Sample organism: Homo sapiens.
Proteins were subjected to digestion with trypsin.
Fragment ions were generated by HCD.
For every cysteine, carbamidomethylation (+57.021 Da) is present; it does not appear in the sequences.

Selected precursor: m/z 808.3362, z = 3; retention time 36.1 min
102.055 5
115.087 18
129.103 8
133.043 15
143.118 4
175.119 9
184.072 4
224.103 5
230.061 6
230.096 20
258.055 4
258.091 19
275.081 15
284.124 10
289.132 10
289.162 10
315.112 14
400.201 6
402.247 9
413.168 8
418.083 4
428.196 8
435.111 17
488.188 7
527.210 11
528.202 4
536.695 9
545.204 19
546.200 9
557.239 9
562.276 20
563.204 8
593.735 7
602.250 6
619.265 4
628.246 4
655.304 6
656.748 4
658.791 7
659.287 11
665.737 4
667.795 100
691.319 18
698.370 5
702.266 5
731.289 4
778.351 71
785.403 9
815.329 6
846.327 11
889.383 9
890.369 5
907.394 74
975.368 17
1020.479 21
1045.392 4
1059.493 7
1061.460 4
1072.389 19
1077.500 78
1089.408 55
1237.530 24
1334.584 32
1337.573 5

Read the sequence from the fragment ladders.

Neutral precursor mass: 2421.987 Da, from m/z 808.3362 at charge 3+.

y-ion ladder, read starting at the C-terminus, from H2O plus a proton (19.018):
y1 175.119: +156.101 = R
y2 289.162: +114.043 = N
y3 402.247: +113.085 = L/I
y4 562.276: +160.029 = C(+57.02)
y5 691.319: +129.043 = E
y6 778.351: +87.032 = S
y7 907.394: +129.043 = E
y8 1020.479: +113.085 = L/I
y9 1077.500: +57.021 = G
y10 1237.530: +160.030 = C(+57.02)
y11 1334.584: +97.054 = P
End of the y ladder to MH+: 1088.41 = an open gap

From the N-terminus, the b series, with one proton (1.007) as its origin:
b2 275.081: +274.074 = possibly C(+57.02) + N (order not shown)
b3 435.111: +160.030 = C(+57.02)
b4 563.204: +128.093 = K
b ion 846.327: +283.123 = possibly P + W (order not shown)
b ion 975.368: +129.041 = E
b ion 1089.408: +114.040 = N

These singly charged ions give only part of the sequence: [274.074 Da]CK[283.123 Da]ENPCGLESECLNR. Leu and Ile weigh the same, so both are written L.

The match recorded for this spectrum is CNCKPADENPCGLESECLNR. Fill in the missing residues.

274.074: C(+57.02)N, 274.074 by calculation
283.123: PAD, 283.117 by calculation
Its calculated mass is 2421.977 Da, and the precursor gives 2421.987.

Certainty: very high
Peak labels: immonium E 102.055 | a1 133.043 | y1 175.119 | int PC-CO 230.096 | b2-NH3 258.055 | int PC 258.091 | b2 275.081 | int PAD 284.124 | int CK 289.132 | y2 289.162 | int PCG 315.112 | y3 402.247 | int PADE 413.168 | b3-NH3 418.083 | int PCGL 428.196 | b3 435.111 | b8^2+ 488.188 | int PADEN 527.210 | b9-NH3^2+ 536.695 | b9^2+ 545.204 | int PCGLE 557.239 | y4 562.276 | b4 563.204 | b10^2+ 593.735 | y10^2+ 619.265 | y11-H2O^2+ 658.791 | y11-NH3^2+ 659.287 | y11^2+ 667.795 | y5 691.319 | b12^2+ 702.266 | y6 778.351 | b7 846.327 | y7-H2O 889.383 | y7-NH3 890.369 | y7 907.394 | b8 975.368 | y8 1020.479 | y9-H2O 1059.493 | b9-NH3 1072.389 | y9 1077.500 | b9 1089.408 | y10 1237.530 | y11 1334.584